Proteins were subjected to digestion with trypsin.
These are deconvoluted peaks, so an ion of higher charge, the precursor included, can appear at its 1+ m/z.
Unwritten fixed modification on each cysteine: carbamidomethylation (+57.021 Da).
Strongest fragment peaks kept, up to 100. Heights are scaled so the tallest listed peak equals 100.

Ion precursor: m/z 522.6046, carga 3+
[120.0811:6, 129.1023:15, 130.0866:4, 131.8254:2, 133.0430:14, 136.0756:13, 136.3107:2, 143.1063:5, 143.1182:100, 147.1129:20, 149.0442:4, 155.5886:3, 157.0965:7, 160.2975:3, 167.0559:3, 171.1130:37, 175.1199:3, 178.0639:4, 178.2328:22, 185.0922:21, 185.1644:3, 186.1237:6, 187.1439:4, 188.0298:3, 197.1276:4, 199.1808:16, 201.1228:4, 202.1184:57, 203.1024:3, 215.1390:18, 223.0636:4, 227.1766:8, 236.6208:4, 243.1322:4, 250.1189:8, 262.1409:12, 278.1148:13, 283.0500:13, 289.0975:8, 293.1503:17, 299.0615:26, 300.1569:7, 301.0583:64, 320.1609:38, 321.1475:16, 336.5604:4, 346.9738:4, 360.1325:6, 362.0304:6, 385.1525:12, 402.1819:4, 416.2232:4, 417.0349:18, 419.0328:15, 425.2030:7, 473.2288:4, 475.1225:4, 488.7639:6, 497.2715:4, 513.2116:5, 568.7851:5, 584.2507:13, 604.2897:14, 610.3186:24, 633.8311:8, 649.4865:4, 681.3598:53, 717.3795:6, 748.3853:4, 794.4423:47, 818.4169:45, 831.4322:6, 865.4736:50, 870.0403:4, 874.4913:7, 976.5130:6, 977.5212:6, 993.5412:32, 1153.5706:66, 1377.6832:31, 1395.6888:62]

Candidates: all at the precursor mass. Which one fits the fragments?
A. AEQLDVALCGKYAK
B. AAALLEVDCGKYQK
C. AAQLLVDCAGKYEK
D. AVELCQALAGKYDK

Answer: D
b and y ions with a match: 1 for A, 1 for B, 1 for C and 14 for D.

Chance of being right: 0.99
Marked peaks: a2 (143.1182), y10 (1153.5706), y12 (1395.6888), y6 (681.3598), y8 (865.4736), y7 (794.4423), b2 (171.1130), y9 (993.5412), y12-H2O (1377.6832), y5 (610.3186), y1 (147.1129), EL-CO internal (215.1390), y1-H2O (129.1023), imm C(cam) (133.0430), imm Y (136.0756), y2 (262.1409), CQ internal (289.0975), y11^2 (633.8311), b3 (300.1569), y3 (425.2030), y9-NH3 iso1 (977.5212), CQA internal (360.1325), GK internal (186.1237), y9-NH3^2 (488.7639), y9-NH3 (976.5130), EL internal (243.1322), y9^2 (497.2715), y1-NH3 (130.0866), LCQ internal (402.1819)